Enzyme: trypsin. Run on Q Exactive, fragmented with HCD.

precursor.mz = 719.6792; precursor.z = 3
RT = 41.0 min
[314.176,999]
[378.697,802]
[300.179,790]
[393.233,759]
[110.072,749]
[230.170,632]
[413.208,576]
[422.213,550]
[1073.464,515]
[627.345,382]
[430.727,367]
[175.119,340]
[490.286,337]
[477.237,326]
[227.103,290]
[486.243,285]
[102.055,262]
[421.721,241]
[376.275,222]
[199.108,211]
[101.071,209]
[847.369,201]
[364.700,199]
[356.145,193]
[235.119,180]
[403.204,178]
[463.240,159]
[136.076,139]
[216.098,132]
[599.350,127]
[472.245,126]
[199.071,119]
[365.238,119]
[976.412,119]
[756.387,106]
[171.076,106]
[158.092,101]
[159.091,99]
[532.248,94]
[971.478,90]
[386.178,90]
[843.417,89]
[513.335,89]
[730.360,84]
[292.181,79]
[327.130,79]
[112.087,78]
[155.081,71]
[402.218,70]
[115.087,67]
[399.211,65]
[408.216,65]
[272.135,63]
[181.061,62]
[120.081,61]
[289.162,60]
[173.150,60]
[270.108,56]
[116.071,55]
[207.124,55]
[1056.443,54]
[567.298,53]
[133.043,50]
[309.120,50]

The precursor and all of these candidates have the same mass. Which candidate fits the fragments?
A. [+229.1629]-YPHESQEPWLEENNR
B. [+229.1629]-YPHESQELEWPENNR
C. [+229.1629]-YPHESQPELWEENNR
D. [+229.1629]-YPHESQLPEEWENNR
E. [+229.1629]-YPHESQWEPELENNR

Best fit: D

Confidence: 0.99
Labelled peaks:
101.071 immonium Q
102.055 immonium E
110.072 immonium H
112.087 immonium R-17
136.076 immonium Y
158.092 y1-17
159.091 immonium W
175.119 y1
199.108 int PE-28
207.124 int PH-28
216.098 int SQ
227.103 int PE
230.170 cleaved tag
235.119 int PH
272.135 y2-17
289.162 y2
314.176 b3^2
356.145 int PEE
365.238 a1
378.697 b4^2
386.178 y3-17
393.233 b1
403.204 y3
413.208 b5-18^2
422.213 b5^2
477.237 b6-18^2
486.243 b6^2
490.286 b2
532.248 y4
599.350 a3
627.345 b3
756.387 b4
843.417 b5
847.369 y6
971.478 b6
976.412 y7
1056.443 y8-17
1073.464 y8